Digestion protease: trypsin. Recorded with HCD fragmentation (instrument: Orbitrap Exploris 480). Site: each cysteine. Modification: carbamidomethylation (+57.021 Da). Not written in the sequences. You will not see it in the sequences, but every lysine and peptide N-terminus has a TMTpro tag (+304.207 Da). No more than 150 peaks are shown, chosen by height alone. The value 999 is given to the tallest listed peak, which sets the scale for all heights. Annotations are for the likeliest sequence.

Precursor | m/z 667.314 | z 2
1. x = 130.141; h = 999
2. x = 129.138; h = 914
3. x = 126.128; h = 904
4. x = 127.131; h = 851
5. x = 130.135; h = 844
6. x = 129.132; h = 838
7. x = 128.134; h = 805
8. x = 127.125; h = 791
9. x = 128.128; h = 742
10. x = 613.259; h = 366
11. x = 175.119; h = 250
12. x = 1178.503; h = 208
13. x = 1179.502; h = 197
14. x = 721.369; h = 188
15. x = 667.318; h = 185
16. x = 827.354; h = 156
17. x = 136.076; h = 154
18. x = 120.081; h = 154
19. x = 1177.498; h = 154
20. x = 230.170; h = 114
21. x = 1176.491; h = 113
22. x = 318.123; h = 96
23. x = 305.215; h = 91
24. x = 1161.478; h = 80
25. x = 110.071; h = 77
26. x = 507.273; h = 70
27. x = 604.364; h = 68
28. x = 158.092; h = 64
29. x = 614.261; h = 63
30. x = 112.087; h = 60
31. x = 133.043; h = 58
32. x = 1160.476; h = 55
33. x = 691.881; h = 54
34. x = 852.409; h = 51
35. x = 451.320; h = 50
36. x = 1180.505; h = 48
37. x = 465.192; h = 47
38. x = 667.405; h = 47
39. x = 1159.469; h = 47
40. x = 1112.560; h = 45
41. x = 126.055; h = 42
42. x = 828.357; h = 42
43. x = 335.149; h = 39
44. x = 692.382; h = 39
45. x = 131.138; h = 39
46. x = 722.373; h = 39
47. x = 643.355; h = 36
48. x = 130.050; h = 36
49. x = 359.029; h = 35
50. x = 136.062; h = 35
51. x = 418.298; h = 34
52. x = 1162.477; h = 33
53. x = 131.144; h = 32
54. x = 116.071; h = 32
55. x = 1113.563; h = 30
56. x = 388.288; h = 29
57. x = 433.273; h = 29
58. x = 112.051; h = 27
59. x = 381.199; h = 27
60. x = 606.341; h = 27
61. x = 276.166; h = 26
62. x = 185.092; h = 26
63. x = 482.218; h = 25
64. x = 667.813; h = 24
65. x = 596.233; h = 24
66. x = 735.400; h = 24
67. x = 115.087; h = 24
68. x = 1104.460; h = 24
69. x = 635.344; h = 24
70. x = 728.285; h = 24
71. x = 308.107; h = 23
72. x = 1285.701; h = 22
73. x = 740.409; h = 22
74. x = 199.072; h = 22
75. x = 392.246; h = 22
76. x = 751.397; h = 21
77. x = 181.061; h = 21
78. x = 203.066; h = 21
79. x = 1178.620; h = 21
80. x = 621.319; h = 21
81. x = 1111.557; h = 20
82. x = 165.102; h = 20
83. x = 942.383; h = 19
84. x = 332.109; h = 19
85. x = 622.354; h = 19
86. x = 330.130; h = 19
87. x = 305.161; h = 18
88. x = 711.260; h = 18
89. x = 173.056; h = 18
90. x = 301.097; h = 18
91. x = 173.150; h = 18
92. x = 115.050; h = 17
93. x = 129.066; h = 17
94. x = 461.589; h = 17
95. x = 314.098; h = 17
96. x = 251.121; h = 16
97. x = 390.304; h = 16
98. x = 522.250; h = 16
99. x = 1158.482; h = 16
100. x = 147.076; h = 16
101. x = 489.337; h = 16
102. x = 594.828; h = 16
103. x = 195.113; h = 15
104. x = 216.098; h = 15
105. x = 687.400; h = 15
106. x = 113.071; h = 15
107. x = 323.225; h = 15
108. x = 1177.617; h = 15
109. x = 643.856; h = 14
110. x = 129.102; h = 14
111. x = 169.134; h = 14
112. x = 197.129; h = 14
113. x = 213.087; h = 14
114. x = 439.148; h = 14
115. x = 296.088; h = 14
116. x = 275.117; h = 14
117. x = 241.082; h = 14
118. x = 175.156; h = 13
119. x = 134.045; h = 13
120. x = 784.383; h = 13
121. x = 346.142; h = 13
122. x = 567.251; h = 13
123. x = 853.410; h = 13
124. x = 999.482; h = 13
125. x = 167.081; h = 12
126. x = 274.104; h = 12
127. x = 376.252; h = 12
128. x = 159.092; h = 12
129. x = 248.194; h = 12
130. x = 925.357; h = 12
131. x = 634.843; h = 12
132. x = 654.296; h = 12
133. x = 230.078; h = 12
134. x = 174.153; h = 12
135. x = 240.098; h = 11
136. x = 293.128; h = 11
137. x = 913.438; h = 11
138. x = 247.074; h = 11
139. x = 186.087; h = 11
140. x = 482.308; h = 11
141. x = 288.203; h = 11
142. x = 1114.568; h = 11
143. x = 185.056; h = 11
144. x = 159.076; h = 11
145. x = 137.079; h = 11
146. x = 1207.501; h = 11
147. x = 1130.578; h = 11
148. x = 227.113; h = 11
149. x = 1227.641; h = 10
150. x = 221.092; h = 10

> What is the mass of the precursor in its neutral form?
A neutral mass of 1332.613 Da follows from (m/z − 1.00728) × 2.

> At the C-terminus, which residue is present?
R (arginine).

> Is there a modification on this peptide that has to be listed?
None to report.

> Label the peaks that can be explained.
y1 +R (175.12) | y2 +C (335.15) | y3 +F (482.22) | y4 +M (613.26) | y5 +D (728.29) | y6 +V (827.35) | y7 +D (942.38) | b1 +S (392.25) | b2 +D (507.27) | b3 +V (606.34) | b4 +D (721.37) | b5 +M (852.41) | b6 +F (999.48) | y1-NH3 (158.09) | y2-NH3 (318.12) | y3-NH3 (465.19) | y4-NH3 (596.23) | y5-NH3 (711.26) | y7-NH3 (925.36) | precursor(2+) (667.32) | int DVD (330.13) | int VDM (346.14) | int MFC (439.15) | imm(R-NH3) (112.09) | imm(F) (120.08) | imm(C(cam)) (133.04) | intact tag (305.22) | reporter (126.13) | reporter (127.13) | reporter (127.13) | reporter (128.13) | reporter (128.13) | reporter (129.13) | reporter (129.14) | reporter (130.14) | reporter (130.14) | reporter (131.14) | reporter (131.14) | imm(C(cam)) M+1 (134.05) | y4 M+1 (614.26) | b4 M+1 (722.37) | y6 M+1 (828.36) | b5 M+1 (853.41)

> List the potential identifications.
- SDVDMFCR [high, 99%]

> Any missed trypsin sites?
No.

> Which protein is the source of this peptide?
Serine/threonine-protein kinase TNNI3K (TNNI3K, Q59H18), residues 501 to 508.